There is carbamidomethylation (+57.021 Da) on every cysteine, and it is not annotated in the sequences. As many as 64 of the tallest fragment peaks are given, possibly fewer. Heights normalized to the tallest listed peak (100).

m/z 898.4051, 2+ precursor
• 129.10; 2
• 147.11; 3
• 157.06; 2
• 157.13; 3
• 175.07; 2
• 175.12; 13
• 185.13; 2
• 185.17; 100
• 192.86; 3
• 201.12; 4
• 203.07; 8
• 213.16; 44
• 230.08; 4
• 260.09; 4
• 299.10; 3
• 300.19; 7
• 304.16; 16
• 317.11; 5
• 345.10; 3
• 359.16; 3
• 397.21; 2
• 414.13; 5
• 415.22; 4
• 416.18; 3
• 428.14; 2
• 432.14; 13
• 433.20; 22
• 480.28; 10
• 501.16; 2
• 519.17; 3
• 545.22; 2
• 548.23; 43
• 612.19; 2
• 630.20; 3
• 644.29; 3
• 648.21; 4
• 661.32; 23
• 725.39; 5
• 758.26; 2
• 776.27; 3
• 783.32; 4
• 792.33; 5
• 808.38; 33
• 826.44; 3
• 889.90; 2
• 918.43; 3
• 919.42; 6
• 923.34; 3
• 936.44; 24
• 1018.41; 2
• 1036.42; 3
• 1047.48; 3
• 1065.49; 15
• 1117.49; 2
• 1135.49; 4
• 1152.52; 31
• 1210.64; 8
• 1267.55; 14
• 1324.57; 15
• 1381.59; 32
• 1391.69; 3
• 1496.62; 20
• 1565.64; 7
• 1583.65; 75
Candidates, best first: {"VISDGGDSEQFIDEER": "99%"}
Modified residues: none
Precursor error: +2.7 ppm
Intensity explained: 86%
Bonds covered: 14 of 15
Protein's organism: Homo sapiens
Neutral mass: 1794.796 Da
Fragment matches: 175.07 = internal-SD-CO; 175.12 = y_1+; 185.17 = a_2+; 201.12 = internal-IS; 203.07 = internal-SD; 213.16 = b_2+; 230.08 = internal-DGG; 260.09 = internal-SDG; 300.19 = b_3+; 304.16 = y_2+; 317.11 = internal-SDGG; 345.10 = internal-DGGD; 397.21 = b_4-H2O+; 415.22 = b_4+; 416.18 = y_3-NH3+; 433.20 = y_3+; 548.23 = y_4+; 644.29 = b_7+; 661.32 = y_5+; 783.32 = y_14-H2O++; 792.33 = y_14++; 808.38 = y_6+; 918.43 = y_7-H2O+; 919.42 = y_7-NH3+; 936.44 = y_7+; 1047.48 = y_8-H2O+; 1065.49 = y_8+; 1117.49 = b_11-H2O+; 1135.49 = b_11+; 1152.52 = y_9+; 1267.55 = y_10+; 1324.57 = y_11+; 1381.59 = y_12+; 1496.62 = y_13+; 1565.64 = y_14-H2O+; 1583.65 = y_14+

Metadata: The sample analysed here came from Homo sapiens. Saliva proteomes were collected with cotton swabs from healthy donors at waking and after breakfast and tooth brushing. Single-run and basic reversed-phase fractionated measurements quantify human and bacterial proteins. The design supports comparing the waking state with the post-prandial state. Sample conditions: material: saliva; clinical group: healthy; fraction: 7. The technique used to fragment the peptides was HCD.